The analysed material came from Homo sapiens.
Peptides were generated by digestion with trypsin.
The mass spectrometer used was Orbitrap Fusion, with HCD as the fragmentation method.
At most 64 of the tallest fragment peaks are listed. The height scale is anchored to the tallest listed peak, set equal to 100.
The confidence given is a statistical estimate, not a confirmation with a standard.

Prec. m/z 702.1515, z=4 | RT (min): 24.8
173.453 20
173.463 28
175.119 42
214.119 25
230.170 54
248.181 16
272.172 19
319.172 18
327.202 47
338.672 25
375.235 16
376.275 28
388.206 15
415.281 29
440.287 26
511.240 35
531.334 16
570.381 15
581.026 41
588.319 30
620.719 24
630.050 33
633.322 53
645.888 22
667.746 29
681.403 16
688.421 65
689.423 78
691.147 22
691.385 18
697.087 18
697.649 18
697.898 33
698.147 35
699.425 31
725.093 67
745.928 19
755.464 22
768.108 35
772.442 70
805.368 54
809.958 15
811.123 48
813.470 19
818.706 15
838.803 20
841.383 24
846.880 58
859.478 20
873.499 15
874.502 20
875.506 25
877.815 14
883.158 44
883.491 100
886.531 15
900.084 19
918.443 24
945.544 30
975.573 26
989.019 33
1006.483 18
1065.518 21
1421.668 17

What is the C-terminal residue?
Arginine (R)

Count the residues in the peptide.
A total of 18 residues.

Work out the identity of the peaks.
{"y(1) +R": 175.119, "y(3) +TV": 375.235, "y(5) +EE": 633.322, "y(7) +GD": 805.368, "y(9) +FL": 1065.518, "y(12) +PMQ": 1421.668, "y(15) 2+ +PTK(tmt)": 989.019, "b(3) 2+ +(tmt)-ELK(tmt)": 415.281, "b(9) 3+": 581.026, "b(10) 3+ +F": 630.050, "b(11) 3+ +L": 667.746, "b(13) 3+ +GD": 725.093, "b(14) 3+ +E": 768.108, "b(15) 3+ +E": 811.123, "precursor-H2O 4+": 697.649, "precursor-NH3 4+": 697.898, "tag ion": 230.170, "precursor-NH3 4+ iso1": 698.147}

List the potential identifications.
(tmt)-ELK(tmt)PTK(tmt)PMQFLGDEETVR (99%)

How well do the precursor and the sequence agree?
Calculation gives m/z 702.1501, hence an error of +1.9 ppm.

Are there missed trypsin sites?
Count: 0.

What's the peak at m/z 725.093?
The signal at m/z 725.093 corresponds to b(13) 3+, namely the first 13 residues (ELKPTKPMQFLGD), charge 3+.

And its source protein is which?
Phosphoglycerate mutase 2 (PGAM2, P15259), residues 223 to 240.